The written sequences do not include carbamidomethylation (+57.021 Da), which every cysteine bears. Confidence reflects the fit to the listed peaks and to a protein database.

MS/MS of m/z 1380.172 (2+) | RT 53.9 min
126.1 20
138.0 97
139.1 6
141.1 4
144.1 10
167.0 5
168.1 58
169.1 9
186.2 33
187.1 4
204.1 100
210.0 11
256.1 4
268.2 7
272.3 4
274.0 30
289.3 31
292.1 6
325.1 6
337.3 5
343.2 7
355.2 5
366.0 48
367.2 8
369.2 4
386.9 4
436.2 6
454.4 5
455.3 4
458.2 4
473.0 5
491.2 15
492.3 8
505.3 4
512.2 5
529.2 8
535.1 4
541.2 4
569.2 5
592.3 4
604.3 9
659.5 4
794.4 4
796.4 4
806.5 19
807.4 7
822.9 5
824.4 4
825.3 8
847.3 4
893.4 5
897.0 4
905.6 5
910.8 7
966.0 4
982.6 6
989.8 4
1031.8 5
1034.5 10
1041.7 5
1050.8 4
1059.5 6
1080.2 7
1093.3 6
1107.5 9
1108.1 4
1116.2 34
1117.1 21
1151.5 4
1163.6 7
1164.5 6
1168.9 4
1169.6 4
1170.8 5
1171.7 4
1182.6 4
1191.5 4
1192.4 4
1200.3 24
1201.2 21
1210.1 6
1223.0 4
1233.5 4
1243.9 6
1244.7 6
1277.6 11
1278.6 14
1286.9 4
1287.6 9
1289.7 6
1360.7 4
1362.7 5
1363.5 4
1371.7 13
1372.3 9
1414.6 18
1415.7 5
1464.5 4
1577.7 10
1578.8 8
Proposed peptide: VSSSPAPAVSWLYHNEEVTTISDNR
Confidence: very high
Chemical formula: C120H183N33O42
Monoisotopic mass: 2758.3198 Da
Bonds covered: 15 of 24
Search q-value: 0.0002
Source protein: Neural cell adhesion molecule 2 (NCAM2, O15394)
Species: Homo sapiens
Measured neutral mass: 2758.329 Da
Marked peaks: 256.1 [b3-H2O], 272.3 [y2-NH3], 274.0 [b3], 289.3 [y2], 343.2 [b4-H2O], 458.2 [b5], 491.2 [y4], 529.2 [b6], 604.3 [y5], 796.4 [b9], 806.5 [y7], 807.4 [y7 isotope], 905.6 [y8], 982.6 [y16++], 1034.5 [y9], 1116.2 [y19++], 1163.6 [y10], 1182.6 [b12], 1200.3 [y21++], 1277.6 [y11], 1414.6 [y12], 1415.7 [y12 isotope], 1577.7 [y13]

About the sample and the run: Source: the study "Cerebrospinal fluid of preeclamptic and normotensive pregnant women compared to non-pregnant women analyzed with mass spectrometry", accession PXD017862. The sample was prepared from Homo sapiens. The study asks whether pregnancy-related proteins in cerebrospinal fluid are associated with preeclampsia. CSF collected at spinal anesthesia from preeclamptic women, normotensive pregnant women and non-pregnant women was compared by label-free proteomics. Conditions of this sample: material: cerebrospinal fluid; clinical group: preeclampsia. The digestion used trypsin. The instrument in this experiment was Orbitrap Fusion Lumos. Expect fragment mass errors of up to 0.5 m/z.